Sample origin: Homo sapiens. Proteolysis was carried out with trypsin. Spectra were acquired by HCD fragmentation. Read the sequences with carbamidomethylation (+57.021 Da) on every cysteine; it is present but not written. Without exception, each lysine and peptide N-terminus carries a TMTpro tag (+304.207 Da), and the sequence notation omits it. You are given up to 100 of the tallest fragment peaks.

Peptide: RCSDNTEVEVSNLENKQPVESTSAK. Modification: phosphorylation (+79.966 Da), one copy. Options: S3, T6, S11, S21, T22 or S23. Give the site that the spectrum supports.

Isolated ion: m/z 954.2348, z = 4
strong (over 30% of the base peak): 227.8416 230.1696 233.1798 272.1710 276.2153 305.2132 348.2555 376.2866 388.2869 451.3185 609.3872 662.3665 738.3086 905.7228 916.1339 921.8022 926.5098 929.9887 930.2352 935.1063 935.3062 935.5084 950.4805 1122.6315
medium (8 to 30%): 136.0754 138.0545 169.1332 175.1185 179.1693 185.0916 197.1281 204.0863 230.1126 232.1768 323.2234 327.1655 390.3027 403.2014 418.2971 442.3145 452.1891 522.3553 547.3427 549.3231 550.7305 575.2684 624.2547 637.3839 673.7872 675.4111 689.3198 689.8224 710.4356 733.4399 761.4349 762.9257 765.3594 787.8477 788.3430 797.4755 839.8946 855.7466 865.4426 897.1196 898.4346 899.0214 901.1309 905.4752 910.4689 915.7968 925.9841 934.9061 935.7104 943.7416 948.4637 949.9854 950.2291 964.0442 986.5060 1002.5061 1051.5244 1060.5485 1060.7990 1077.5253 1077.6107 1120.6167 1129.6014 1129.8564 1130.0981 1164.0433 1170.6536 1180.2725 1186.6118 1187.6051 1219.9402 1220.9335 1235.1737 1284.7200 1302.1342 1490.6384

The modification sits at S3, so the peptide is RCS[Phospho]DNTEVEVSNLENKQPVESTSAK. The site that agrees with b4^2 at 452.1891 and b3 at 788.3430 is S3 and not T6. b7^2 at 624.2547, b8^2 at 673.7872 and b9^2 at 738.3086 will fit S3 but will not fit S11. The signal assigned to b9^2 at 738.3086, y6 at 926.5098 and y8 at 1122.6315 is compatible with S3 and not with S21.

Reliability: confident, 98%
Peak labels: {"305.2132": "cleaved tag", "403.2014": "b4-H3PO4^2", "451.3185": "y1", "452.1891": "b4^2", "522.3553": "y2", "550.7305": "b6-H2O^2", "575.2684": "b7-H3PO4^2", "609.3872": "y3", "624.2547": "b7^2", "673.7872": "b8^2", "675.4111": "internal NKQ", "689.3198": "b9-H3PO4^2", "710.4356": "y4", "738.3086": "b9^2", "787.8477": "b10^2", "788.3430": "b3", "899.0214": "y11^2", "926.5098": "y6", "1120.6167": "y15^2", "1122.6315": "y8"}